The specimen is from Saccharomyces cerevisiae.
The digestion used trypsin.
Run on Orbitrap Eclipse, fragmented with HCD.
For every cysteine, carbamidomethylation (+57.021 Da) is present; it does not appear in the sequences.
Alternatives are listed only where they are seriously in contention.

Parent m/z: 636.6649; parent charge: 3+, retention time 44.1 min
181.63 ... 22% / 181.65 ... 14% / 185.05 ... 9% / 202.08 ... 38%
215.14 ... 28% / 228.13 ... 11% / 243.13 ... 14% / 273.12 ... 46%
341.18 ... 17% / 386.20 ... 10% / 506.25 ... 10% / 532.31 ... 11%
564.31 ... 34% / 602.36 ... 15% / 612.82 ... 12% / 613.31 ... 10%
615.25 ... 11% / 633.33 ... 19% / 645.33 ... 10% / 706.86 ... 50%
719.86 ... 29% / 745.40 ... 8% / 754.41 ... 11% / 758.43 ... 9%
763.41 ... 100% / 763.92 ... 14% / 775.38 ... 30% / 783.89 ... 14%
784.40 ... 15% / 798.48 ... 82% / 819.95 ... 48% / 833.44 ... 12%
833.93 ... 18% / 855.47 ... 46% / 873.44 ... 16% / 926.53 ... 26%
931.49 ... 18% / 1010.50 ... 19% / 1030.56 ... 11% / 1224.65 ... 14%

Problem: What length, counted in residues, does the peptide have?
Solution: Residue count: 17.

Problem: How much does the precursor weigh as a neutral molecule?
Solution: 1906.973 Da, i.e. (m/z − 1.00728) × 3.

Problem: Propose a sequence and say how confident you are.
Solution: EIVQDVTLHDLDVANAR
Chance of being right: 0.99

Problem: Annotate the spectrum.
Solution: 215.14 (a2); 243.13 (b2); 612.82 (y11++); 645.33 (y6); 719.86 (y13++); 758.43 (y7); 775.38 (y14-NH3++); 783.89 (y14++); 784.40 (y14++ 13C); 833.44 (y15++); 873.44 (y8); 1010.50 (y9); 1224.65 (y11)